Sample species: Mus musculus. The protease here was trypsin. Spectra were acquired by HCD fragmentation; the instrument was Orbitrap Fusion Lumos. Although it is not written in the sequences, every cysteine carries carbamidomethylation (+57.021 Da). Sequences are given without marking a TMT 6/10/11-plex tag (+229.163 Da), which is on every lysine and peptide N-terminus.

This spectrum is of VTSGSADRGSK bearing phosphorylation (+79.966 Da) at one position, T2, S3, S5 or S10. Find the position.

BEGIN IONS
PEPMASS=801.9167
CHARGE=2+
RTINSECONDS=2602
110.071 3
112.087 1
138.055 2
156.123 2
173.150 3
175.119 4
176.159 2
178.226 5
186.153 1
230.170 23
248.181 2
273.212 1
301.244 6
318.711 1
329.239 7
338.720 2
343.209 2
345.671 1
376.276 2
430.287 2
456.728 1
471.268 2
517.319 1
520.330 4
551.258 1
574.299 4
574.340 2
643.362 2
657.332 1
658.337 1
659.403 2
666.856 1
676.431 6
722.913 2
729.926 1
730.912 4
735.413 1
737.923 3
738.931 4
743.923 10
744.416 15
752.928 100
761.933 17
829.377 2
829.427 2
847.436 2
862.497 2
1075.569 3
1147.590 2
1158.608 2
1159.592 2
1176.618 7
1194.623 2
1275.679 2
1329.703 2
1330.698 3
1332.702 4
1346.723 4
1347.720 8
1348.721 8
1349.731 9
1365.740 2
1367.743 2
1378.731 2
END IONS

It sits on S5: VTSGS(ph)ADRGSK. The fragment evidence, b(3) at 517.319 and b(4) at 574.340, agrees with S5 but not with S3. ion(s): b(2) at 430.287, b(3) at 517.319 and b(4) at 574.340 | fits: S5 | does not fit: T2. Agreement with y(3) at 520.330, y(4) at 676.431 and y(6) at 862.497 is found for S5 but not for S10.

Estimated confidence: confident
Marked peaks:
imm(R-NH3): 112.087
intact tag: 230.170
a(1): 301.244
b(1): 329.239
y(1): 376.276
b(2): 430.287
b(3): 517.319
y(3): 520.330
b(4): 574.340
b(5)-H3PO4: 643.362
y(4)-NH3: 659.403
y(4): 676.431
parent-H3PO4++: 752.928
b(7)-H3PO4: 829.427
y(6): 862.497
y(9)-H3PO4: 1075.569
y(10)-H3PO4: 1176.618